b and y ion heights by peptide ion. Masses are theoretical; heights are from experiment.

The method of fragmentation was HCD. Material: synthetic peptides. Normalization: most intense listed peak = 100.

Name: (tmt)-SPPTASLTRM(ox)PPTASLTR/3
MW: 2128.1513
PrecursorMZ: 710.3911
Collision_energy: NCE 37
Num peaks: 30
175.119 70 y1
276.167 7 y2
317.202 99 b1
373.214 7 y7^2+
389.251 5 y3
414.255 4 b2
421.740 24 y8^2+
476.283 4 y4
547.320 13 y5
570.832 49 b9^2+
573.308 1 y10^2+
612.355 25 b4
623.832 2 y11^2+
644.350 11 b10^2+
648.367 8 y6
680.374 2 y12^2+
683.393 63 b5
745.420 29 y7
770.425 36 b6
791.927 5 b13^2+
827.445 15 b14^2+
842.473 100 y8
858.459 7 y16^2+
870.961 8 b15^2+
883.509 15 b7
906.985 14 y17^2+
927.503 6 b16^2+
978.027 7 b17^2+
984.556 11 b8
989.508 7 y9

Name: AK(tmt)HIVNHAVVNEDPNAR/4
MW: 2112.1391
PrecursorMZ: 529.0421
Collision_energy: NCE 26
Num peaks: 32
175.119 19 y1
229.130 16 y4^2+
246.156 4 y2
283.684 3 b3^2+
286.643 3 y5^2+
340.226 5 b4^2+
343.877 30 b7^3+
360.199 9 y3
367.556 44 b8^3+
389.760 1 b5^2+
400.579 19 b9^3+
408.186 1 y7^2+
429.302 8 b2
433.601 3 b10^3+
446.782 3 b6^2+
457.252 100 y4
471.616 6 b11^3+
514.630 5 b12^3+
515.311 54 b7^2+
550.830 75 b8^2+
572.279 22 y5
600.364 42 b9^2+
649.898 13 b10^2+
668.324 4 y12^2+
701.321 15 y6
706.920 11 b11^2+
771.441 4 b12^2+
815.364 28 y7
828.955 3 b13^2+
914.433 19 y8
1013.501 3 y9
1084.538 3 y10

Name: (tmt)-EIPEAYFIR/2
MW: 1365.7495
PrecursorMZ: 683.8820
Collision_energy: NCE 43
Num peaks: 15
175.119 57 y1
288.203 7 y2
359.213 100 b1
435.271 5 y3
472.297 50 b2
569.350 3 b3
598.335 4 y4
669.372 21 y5
698.392 24 b4
769.429 30 b5
798.414 3 y6
895.467 19 y7
932.493 11 b6
1008.551 9 y8
1079.561 2 b7

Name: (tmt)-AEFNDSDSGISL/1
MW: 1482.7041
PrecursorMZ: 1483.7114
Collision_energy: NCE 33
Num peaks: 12
219.134 2 y2
301.207 27 b1
430.250 60 b2
577.318 30 b3
691.361 27 b4
806.388 100 b5
893.420 16 b6
1008.447 83 b7
1095.479 22 b8
1152.501 53 b9
1265.585 34 b10
1352.617 13 b11

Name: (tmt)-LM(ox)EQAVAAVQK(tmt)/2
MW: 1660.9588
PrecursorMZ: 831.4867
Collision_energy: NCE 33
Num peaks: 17
343.254 53 b1
376.276 100 y1
490.290 11 b2
504.334 55 y2
603.403 24 y3
619.332 18 b3
674.440 31 y4
745.477 53 y5
747.391 11 b4
818.428 23 b5
844.545 31 y6
915.582 25 y7
917.496 24 b6
1043.641 14 y8
1059.571 10 b8
1158.639 20 b9
1172.684 13 y9